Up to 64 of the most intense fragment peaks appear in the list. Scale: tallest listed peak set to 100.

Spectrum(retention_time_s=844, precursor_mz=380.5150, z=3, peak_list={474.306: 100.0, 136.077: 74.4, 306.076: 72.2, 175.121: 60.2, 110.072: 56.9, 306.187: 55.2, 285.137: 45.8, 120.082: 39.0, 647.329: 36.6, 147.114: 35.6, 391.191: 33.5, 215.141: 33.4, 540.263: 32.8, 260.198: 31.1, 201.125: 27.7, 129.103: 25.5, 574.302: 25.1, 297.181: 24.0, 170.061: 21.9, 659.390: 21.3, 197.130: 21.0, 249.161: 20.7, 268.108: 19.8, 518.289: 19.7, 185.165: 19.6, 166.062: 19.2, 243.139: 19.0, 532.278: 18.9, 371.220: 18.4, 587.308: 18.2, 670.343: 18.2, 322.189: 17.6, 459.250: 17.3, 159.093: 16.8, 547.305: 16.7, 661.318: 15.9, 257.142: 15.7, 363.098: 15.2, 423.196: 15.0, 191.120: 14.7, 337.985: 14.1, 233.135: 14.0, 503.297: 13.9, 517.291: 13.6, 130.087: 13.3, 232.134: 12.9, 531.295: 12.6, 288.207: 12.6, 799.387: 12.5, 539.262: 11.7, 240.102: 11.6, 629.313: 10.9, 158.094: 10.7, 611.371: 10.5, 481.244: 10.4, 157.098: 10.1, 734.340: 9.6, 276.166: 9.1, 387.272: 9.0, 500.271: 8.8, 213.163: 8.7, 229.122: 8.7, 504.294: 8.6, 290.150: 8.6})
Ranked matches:
1. YIEM(+15.99)QHFR: 99%
Explained intensity: 25% | From protein: ATP-dependent DNA/RNA helicase DHX36 (DHX36, Q9H2U1) | Protein positions: 197-204 | Species: Homo sapiens | Residues the ladder does not order: Y1-E3
Peaks accounted for: Imm-H = 110.072, Imm-F = 120.082, Imm-Y = 136.077, y1-NH3 = 158.094, y1 = 175.121, a2 = 249.161, y2 = 322.189, y6-H2O^2+ = 423.196, y3 = 459.250, y4 = 587.308, y5-CH4SO = 670.343, y5 = 734.340, y6-CH4SO = 799.387

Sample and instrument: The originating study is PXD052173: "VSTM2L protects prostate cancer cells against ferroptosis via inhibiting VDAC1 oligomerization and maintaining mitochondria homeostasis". The sample was obtained from Homo sapiens. Recorded for this sample: strain: LNCaP; material: cells; health: prostate cancer; genotype: overexpression of Flag-VDAC1; treatment: anti-Flag pull-down of VDAC1; extract: anti-Flag immunoprecipitate, gel bands. Digestion of the proteins employed trypsin. Setup: Q Exactive HF, HCD.